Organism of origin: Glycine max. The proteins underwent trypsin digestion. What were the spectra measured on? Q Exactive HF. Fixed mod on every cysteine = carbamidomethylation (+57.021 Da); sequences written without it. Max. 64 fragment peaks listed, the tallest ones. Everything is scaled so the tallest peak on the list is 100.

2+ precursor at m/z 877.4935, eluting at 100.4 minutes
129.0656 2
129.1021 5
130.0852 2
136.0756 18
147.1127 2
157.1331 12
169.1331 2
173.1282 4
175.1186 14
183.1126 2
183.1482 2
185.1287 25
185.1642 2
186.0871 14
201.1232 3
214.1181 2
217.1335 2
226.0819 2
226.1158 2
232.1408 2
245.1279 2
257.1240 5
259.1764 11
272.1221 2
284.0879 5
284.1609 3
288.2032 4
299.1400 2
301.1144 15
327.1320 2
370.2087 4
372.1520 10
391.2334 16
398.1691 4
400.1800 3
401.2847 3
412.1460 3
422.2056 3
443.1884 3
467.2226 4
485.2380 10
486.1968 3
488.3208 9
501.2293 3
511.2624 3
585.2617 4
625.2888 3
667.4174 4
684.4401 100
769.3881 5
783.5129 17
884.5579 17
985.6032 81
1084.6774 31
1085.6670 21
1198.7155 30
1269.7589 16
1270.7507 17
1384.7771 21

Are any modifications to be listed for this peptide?
The answer is no.

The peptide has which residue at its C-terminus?
Residue: arginine (R).

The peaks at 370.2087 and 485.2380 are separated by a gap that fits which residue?
Measured gap 115.0293 versus residue mass 115.0269: a match to aspartate (D).

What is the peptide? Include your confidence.
LAGQDANVTTVPVSILR
How sure: 0.99

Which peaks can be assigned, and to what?
y1 +R 175.1186
y2 +L 288.2032
y3 +I 401.2847
y4 +S 488.3208
y6 +PV 684.4401
y7 +V 783.5129
y8 +T 884.5579
y9 +T 985.6032
y10 +V 1084.6774
y11 +N 1198.7155
y12 +A 1269.7589
y13 +D 1384.7771
b2 +LA 185.1287
b4 +GQ 370.2087
b5 +D 485.2380
b8 +ANV 769.3881
y6-NH3 667.4174
b5-H2O 467.2226
a2 157.1331
int AG 129.0656
int VT-CO 173.1282
int VT-H2O 183.1126
int GQ 186.0871
int VT 201.1232
int NV 214.1181
int AGQ 257.1240
int PVS 284.1609
int GQD 301.1144
int AGQD 372.1520
int DANV 400.1800

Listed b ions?
b2, b4, b5 and b8.

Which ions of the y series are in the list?
y1, y2, y3, y4, y6, y7, y8, y9, y10, y11, y12 and y13.

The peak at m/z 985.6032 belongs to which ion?
The peak at m/z 985.6032 comes from y9, that is, the last 9 residues (TTVPVSILR), charge 1+.